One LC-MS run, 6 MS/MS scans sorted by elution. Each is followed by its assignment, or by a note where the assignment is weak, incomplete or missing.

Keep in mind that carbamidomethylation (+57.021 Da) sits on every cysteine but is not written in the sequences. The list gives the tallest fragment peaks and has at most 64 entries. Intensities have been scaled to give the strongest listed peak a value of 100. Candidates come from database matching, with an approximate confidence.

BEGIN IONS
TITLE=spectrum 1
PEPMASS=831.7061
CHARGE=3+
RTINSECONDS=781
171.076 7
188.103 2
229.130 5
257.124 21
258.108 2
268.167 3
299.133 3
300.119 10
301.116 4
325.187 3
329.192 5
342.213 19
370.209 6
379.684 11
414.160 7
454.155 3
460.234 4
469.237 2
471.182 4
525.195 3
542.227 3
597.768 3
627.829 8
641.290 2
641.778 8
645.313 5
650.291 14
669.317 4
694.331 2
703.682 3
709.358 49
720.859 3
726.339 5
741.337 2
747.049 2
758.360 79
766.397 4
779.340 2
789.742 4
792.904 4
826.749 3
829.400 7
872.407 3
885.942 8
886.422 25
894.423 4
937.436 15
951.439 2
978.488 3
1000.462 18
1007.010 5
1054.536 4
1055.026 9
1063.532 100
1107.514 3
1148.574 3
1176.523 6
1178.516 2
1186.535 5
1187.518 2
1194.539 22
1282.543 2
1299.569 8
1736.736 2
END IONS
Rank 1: GDAGPAGPKGEP[Oxidation]GSP[Oxidation]GENGAP[Oxidation]GQMGPR, probability 35%
Neutral mass: 2492.096 Da
Identified fragments: 329.192 [y(3)] | 460.234 [y(4)] | 645.313 [y(6)] | 758.360 [y(7)] | 379.684 [y(7)^2+] | 829.400 [y(8)] | 886.422 [y(9)] | 1000.462 [y(10)] | 1186.535 [y(12)] | 1299.569 [y(13)] | 650.291 [y(13)^2+] | 301.116 [b(4)] | 937.436 [b(11)] | 1107.514 [b(13)] | 1194.539 [b(14)] | 597.768 [b(14)^2+] | 741.337 [y(7)-NH3] | 1282.543 [y(13)-NH3] | 641.290 [y(13)-H2O^2+] | 641.778 [y(13)-NH3^2+] | 1176.523 [b(14)-H2O] | 171.076 [int. P[Oxidation]G] | 258.108 [int. P[Oxidation]GS] | 299.133 [int. P[Oxidation]GQ] | 300.119 [int. GEP[Oxidation]] | 414.160 [int. P[Oxidation]GEN] | 471.182 [int. P[Oxidation]GENG]

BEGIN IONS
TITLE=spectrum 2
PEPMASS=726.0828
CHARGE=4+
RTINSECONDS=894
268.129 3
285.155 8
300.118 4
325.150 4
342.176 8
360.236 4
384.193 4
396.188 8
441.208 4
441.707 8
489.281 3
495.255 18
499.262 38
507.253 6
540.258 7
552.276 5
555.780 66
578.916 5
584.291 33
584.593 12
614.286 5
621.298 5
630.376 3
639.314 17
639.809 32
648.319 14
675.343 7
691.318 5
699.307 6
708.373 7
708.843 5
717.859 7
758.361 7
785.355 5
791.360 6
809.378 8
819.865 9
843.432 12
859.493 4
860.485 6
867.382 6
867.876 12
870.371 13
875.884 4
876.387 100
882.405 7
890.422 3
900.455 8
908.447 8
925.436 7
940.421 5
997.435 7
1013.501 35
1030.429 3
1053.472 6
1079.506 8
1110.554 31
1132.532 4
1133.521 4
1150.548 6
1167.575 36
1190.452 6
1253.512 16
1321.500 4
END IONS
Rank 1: GPP[Oxidation]GAVGSP[Oxidation]GVNGAP[Oxidation]GEAGRDGNPGNDGPP[Oxidation]GR, probability 65%
Neutral mass: 2900.302 Da
Identified fragments: 499.262 [y(5)] | 614.286 [y(6)] | 785.355 [y(8)] | 882.405 [y(9)] | 441.707 [y(9)^2+] | 1053.472 [y(11)] | 691.318 [y(14)^2+] | 791.360 [y(16)^2+] | 819.865 [y(17)^2+] | 876.387 [y(18)^2+] | 584.593 [y(18)^3+] | 940.421 [y(20)^2+] | 997.435 [y(21)^2+] | 268.129 [b(3)] | 325.150 [b(4)] | 396.188 [b(5)] | 495.255 [b(6)] | 552.276 [b(7)] | 639.314 [b(8)] | 809.378 [b(10)] | 908.447 [b(11)] | 1079.506 [b(13)] | 1150.548 [b(14)] | 867.382 [y(18)-H2O^2+] | 867.876 [y(18)-NH3^2+] | 621.298 [b(8)-H2O] | 1132.532 [b(14)-H2O] | 1133.521 [b(14)-NH3] | 285.155 [int. GAVG] | 300.118 [int. P[Oxidation]GE] | 342.176 [int. VNGA] | 441.208 [int. P[Oxidation]GVNG]

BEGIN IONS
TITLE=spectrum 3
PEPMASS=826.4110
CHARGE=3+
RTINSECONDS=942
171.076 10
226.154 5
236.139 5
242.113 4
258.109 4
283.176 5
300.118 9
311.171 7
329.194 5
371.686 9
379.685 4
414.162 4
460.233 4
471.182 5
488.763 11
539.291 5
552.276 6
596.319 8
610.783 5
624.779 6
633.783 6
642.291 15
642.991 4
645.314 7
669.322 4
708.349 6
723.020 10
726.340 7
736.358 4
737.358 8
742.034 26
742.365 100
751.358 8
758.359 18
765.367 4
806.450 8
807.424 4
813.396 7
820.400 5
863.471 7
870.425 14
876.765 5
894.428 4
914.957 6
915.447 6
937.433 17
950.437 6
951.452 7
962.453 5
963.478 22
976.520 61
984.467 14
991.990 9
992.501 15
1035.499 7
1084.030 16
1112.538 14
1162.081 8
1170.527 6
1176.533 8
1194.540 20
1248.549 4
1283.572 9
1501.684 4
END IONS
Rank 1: GPVGPSGPP[Oxidation]GKDGTSGHP[Oxidation]GPIGPP[Oxidation]GPR, probability 70%
Neutral mass: 2476.211 Da
Identified fragments: 329.194 [y(3)] | 539.291 [y(5)] | 596.319 [y(6)] | 806.450 [y(8)] | 863.471 [y(9)] | 976.520 [y(10)] | 488.763 [y(10)^2+] | 708.349 [y(15)^2+] | 914.957 [y(19)^2+] | 963.478 [y(20)^2+] | 991.990 [y(21)^2+] | 1035.499 [y(22)^2+] | 1084.030 [y(23)^2+] | 1112.538 [y(24)^2+] | 742.034 [y(24)^3+] | 1162.081 [y(25)^2+] | 311.171 [b(4)] | 552.276 [b(7)] | 1501.684 [b(17)] | 751.358 [b(17)^2+] | 236.139 [b(3)-H2O] | 645.314 [b(15)-H2O^2+] | 226.154 [a(3)] | 283.176 [a(4)] | 820.400 [precursor-H2O^3+] | 242.113 [int. GPS]

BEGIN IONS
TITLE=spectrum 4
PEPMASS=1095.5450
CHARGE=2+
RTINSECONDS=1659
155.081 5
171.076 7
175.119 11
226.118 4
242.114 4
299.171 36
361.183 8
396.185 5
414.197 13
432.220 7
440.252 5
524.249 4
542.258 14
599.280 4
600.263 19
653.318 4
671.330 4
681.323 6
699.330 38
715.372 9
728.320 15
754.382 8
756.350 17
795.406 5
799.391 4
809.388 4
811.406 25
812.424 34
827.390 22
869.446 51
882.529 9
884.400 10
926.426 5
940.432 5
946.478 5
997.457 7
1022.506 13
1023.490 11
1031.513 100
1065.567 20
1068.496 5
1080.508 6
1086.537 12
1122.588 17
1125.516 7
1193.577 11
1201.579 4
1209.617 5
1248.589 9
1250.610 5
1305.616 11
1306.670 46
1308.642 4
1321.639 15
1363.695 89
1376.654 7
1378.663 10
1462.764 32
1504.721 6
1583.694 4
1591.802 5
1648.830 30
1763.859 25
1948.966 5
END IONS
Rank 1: GAP[Oxidation]GKDGEVGPSGPVGPP[Oxidation]GLAGER, probability 70%
Neutral mass: 2189.075 Da
Identified fragments: 175.119 [y(1)] | 361.183 [y(3)] | 432.220 [y(4)] | 715.372 [y(7)] | 812.424 [y(8)] | 869.446 [y(9)] | 1065.567 [y(11)] | 1122.588 [y(12)] | 1209.617 [y(13)] | 1306.670 [y(14)] | 1363.695 [y(15)] | 1462.764 [y(16)] | 1591.802 [y(17)] | 1648.830 [y(18)] | 1763.859 [y(19)] | 946.478 [y(20)^2+] | 1948.966 [y(21)] | 1031.513 [y(22)^2+] | 242.114 [b(3)] | 542.258 [b(6)] | 599.280 [b(7)] | 728.320 [b(8)] | 827.390 [b(9)] | 884.400 [b(10)] | 1068.496 [b(12)] | 1125.516 [b(13)] | 1321.639 [b(15)] | 1378.663 [b(16)] | 795.406 [y(8)-NH3] | 1022.506 [y(22)-H2O^2+] | 524.249 [b(6)-H2O] | 681.323 [b(16)-NH3^2+] | 799.391 [a(9)] | 1086.537 [precursor-H2O^2+] | 155.081 [int. GP] | 171.076 [int. P[Oxidation]G] | 299.171 [int. P[Oxidation]GK] | 414.197 [int. P[Oxidation]GKD] | 600.263 [int. P[Oxidation]GKDGE]

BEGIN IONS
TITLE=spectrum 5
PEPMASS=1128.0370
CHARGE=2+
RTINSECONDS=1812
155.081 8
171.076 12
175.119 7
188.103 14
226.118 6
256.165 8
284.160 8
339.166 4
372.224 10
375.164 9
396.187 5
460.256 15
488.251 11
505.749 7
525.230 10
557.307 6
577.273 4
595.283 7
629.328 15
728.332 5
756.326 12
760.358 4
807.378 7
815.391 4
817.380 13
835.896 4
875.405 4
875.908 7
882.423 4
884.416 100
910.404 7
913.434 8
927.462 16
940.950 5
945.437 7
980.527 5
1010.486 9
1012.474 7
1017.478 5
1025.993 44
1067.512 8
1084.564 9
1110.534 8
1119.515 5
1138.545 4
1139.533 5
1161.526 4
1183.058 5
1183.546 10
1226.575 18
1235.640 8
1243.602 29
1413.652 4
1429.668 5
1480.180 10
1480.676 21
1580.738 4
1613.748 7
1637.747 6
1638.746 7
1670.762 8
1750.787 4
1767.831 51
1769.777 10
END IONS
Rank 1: GFP[Oxidation]GLPGPSGEP[Oxidation]GKQGPSGASGER, probability 40%
Neutral mass: 2254.059 Da
Identified fragments: 175.119 [y(1)] | 760.358 [y(8)] | 817.380 [y(9)] | 945.437 [y(10)] | 1243.602 [y(13)] | 1429.668 [y(15)] | 1613.748 [y(17)] | 807.378 [y(17)^2+] | 1670.762 [y(18)] | 835.896 [y(18)^2+] | 1767.831 [y(19)] | 884.416 [y(19)^2+] | 940.950 [y(20)^2+] | 1025.993 [y(22)^2+] | 375.164 [b(4)] | 488.251 [b(5)] | 1012.474 [b(11)] | 1226.575 [y(13)-NH3] | 1750.787 [y(19)-NH3] | 875.405 [y(19)-H2O^2+] | 875.908 [y(19)-NH3^2+] | 1017.478 [y(22)-NH3^2+] | 460.256 [a(5)] | 1119.515 [precursor-NH3^2+] | 155.081 [int. PG] | 171.076 [int. P[Oxidation]G] | 284.160 [int. P[Oxidation]GL] | 339.166 [int. PGPS] | 396.187 [int. PGPSG] | 525.230 [int. PGPSGE]

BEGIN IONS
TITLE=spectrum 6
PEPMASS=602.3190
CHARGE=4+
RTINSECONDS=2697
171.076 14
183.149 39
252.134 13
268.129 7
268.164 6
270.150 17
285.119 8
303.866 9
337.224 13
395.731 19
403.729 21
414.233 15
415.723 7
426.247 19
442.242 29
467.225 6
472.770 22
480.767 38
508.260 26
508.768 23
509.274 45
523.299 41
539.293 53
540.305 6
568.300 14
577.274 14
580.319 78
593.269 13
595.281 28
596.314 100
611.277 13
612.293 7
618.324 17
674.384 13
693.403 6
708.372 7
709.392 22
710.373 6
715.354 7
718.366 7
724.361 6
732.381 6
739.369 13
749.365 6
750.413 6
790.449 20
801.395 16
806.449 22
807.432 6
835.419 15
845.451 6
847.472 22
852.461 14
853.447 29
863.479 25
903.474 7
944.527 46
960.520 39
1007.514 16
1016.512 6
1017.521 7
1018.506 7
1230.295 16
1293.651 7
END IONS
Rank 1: GPPGSAGAPGKDGLNGLPGPIGPP[Oxidation]GPR, probability 30%
Neutral mass: 2405.247 Da
Identified fragments: 442.242 [y(4)] | 539.293 [y(5)] | 270.150 [y(5)^2+] | 596.314 [y(6)] | 709.392 [y(7)] | 806.449 [y(8)] | 403.729 [y(8)^2+] | 863.479 [y(9)] | 960.520 [y(10)] | 480.767 [y(10)^2+] | 252.134 [b(3)] | 467.225 [b(6)] | 595.281 [b(8)] | 749.365 [b(10)] | 577.274 [b(8)-H2O] | 715.354 [b(17)-NH3^2+] | 268.129 [int. GPP[Oxidation]] | 268.164 [int. GLP] | 414.233 [int. KDGL]

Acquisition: organism=Homo sapiens. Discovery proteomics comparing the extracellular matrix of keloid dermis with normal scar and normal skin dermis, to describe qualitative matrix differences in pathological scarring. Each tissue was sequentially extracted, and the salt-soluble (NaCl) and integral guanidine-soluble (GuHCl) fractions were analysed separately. Sample details: material: dermis (de-epithelialized skin); extract: 4 M guanidine hydrochloride (integral ECM fraction). Protein cleavage by trypsin. Measurements were performed with Q Exactive as the instrument.